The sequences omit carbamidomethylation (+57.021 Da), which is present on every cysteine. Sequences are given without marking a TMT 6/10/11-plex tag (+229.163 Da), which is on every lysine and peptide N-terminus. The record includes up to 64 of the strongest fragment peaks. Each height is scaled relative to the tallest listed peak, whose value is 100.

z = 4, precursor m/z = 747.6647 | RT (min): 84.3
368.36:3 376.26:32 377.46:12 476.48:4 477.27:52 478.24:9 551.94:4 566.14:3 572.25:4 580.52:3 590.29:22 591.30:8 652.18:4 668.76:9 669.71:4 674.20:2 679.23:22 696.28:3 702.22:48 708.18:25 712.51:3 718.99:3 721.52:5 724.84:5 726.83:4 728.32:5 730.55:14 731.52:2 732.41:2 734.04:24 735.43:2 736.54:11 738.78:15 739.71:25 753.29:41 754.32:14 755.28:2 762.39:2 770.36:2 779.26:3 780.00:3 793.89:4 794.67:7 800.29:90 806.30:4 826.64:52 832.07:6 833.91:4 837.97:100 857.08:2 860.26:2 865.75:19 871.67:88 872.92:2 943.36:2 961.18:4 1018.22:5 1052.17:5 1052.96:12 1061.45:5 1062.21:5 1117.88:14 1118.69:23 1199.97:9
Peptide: GLGFSIAGGIGNQHIPGDNSIYITK
Chance of being right: 99%
Not ruled out: none close
Modified residues: only the fixed ones; Theoretical neutral mass: 2986.6282 Da; From protein: Disks large homolog 3 (Dlg3, P70175); Taxon: Mus musculus; Observed mass: 2986.630 Da
Ions assigned:
ion	m/z
y(1)	376.26
y(2)	477.27
y(2) isotope	478.24
y(3)	590.29
y(3) isotope	591.30
y(10)^2+	668.76
y(4)-18	735.43
y(4)	753.29
y(4) isotope	754.32
y(12)^2+	793.89
b(15)^2+	826.64
y(15)^2+	943.36
b(18)^2+	961.18
b(20)-17^2+ or b(20)-18^2+	1052.96
b(20)^2+	1061.45
b(21)^2+	1117.88
b(22)^2+	1199.97

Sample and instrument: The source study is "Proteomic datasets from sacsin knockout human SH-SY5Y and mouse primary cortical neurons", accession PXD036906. Sample source (organism): Mus musculus. The digest was prepared with trypsin. Fragment ions were generated by CID. The fragment scans are low resolution (about ±0.5 m/z).